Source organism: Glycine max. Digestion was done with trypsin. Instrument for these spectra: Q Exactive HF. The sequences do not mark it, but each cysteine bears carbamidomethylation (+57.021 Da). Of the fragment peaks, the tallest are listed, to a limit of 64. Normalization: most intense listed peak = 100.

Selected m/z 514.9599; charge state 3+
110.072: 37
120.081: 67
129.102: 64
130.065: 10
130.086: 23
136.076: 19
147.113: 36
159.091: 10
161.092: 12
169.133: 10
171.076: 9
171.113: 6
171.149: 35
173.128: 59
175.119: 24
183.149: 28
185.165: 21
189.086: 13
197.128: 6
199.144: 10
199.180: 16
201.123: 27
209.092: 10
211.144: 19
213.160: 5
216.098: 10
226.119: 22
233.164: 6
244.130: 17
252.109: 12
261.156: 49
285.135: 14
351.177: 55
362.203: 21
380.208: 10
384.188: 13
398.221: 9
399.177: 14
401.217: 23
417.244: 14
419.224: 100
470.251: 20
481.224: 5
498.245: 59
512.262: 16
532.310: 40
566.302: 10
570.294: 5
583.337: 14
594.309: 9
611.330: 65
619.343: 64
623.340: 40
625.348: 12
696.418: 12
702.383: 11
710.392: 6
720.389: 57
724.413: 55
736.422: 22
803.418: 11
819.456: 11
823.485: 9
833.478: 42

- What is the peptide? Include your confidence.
  VNHFILVTSLGTNK [0.99]

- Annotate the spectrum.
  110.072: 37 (immonium H)
120.081: 67 (immonium F)
129.102: 64 (y1-18)
130.065: 10 (?)
130.086: 23 (y1-17)
136.076: 19 (?)
147.113: 36 (y1)
159.091: 10 (?)
161.092: 12 (internal TS-28)
169.133: 10 (?)
171.076: 9 (internal TS-18)
171.113: 6 (internal LG)
171.149: 35 (?)
173.128: 59 (internal VT-28)
175.119: 24 (?)
183.149: 28 (?)
185.165: 21 (internal LV-28)
189.086: 13 (internal TS)
197.128: 6 (?)
199.144: 10 (?)
199.180: 16 (?)
201.123: 27 (internal VT)
209.092: 10 (?)
211.144: 19 (?)
213.160: 5 (internal LV)
216.098: 10 (internal TN)
226.119: 22 (?)
233.164: 6 (?)
244.130: 17 (y2-17)
252.109: 12 (internal NH)
261.156: 49 (y2)
285.135: 14 (internal HF)
351.177: 55 (b3)
362.203: 21 (y3)
380.208: 10 (?)
384.188: 13 (?)
398.221: 9 (internal HFI)
399.177: 14 (internal NHF)
401.217: 23 (y4-18)
417.244: 14 (?)
419.224: 100 (y4)
470.251: 20 (a4)
481.224: 5 (b4-17)
498.245: 59 (b4)
512.262: 16 (internal NHFI)
532.310: 40 (y5)
566.302: 10 (?)
570.294: 5 (?)
583.337: 14 (a5)
594.309: 9 (b5-17)
611.330: 65 (b5)
619.343: 64 (y6)
623.340: 40 (?)
625.348: 12 (?)
696.418: 12 (a6)
702.383: 11 (y7-18)
710.392: 6 (?)
720.389: 57 (y7)
724.413: 55 (b6)
736.422: 22 (?)
803.418: 11 (?)
819.456: 11 (y8)
823.485: 9 (b7)
833.478: 42 (?)